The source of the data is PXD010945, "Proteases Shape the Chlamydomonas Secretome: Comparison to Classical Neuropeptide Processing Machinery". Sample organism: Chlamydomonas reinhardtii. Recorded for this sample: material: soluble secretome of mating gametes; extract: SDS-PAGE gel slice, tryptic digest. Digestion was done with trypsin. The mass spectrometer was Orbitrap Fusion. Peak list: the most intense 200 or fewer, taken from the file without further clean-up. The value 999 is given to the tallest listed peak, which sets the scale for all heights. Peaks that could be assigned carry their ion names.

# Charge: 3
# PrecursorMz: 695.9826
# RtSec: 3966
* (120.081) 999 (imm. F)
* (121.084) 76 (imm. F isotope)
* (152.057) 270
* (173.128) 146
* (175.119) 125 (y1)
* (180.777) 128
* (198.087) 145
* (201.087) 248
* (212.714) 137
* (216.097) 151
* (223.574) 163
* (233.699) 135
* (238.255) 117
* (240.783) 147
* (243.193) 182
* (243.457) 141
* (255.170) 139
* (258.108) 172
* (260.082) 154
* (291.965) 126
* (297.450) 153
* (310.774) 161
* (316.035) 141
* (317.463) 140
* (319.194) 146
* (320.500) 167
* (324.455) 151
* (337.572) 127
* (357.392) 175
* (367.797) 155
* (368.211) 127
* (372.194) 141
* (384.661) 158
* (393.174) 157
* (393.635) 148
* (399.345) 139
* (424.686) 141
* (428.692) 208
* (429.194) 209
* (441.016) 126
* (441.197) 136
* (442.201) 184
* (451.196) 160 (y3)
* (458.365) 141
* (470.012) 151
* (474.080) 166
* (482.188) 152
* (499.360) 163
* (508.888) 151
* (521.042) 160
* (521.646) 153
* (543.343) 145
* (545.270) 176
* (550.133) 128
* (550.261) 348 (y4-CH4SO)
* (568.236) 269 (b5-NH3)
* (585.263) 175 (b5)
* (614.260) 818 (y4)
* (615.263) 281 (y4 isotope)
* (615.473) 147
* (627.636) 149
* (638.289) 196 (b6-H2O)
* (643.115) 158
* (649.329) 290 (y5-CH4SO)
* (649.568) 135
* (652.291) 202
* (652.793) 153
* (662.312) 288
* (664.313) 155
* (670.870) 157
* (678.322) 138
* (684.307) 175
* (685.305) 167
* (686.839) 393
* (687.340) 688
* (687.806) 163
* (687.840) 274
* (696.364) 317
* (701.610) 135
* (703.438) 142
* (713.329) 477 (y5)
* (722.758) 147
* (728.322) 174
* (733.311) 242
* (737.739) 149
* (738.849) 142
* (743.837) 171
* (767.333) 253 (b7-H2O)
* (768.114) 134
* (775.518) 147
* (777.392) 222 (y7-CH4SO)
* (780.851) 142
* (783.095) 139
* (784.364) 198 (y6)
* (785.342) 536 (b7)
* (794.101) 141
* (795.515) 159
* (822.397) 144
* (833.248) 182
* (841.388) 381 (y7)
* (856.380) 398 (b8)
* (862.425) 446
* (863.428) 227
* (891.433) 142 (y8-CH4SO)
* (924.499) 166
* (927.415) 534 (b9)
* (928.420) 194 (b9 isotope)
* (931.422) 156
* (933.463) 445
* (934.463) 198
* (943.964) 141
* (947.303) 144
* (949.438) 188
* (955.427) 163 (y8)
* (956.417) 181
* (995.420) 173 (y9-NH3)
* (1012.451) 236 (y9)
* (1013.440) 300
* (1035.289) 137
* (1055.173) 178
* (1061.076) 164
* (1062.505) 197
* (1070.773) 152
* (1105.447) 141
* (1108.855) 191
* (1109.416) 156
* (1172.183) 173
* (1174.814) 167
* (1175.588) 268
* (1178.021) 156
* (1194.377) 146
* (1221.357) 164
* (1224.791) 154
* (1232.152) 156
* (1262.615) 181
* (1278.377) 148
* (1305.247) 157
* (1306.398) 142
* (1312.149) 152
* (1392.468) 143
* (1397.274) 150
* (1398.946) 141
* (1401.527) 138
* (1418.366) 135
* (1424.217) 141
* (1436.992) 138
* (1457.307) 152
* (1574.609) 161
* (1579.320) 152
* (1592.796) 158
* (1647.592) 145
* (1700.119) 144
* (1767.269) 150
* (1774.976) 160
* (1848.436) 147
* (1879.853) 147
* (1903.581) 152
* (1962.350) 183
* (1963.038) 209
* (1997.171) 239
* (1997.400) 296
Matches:
1) QAQQEAEAAFGNGAVYM(ox)ER (99%)
Modifications: oxidation on M17 | Molecular formula: C87H132N26O32S | Calculated monoisotopic mass: 2084.9222 Da | Bond coverage: 12 of 18 | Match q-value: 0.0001 | Protein: Biotin carboxylase (CHLRE_08g359350v5, A0A2K3DGE7) | Residues: 225-243 | Taxon: Chlamydomonas reinhardtii | Neutral mass: 2084.926 Da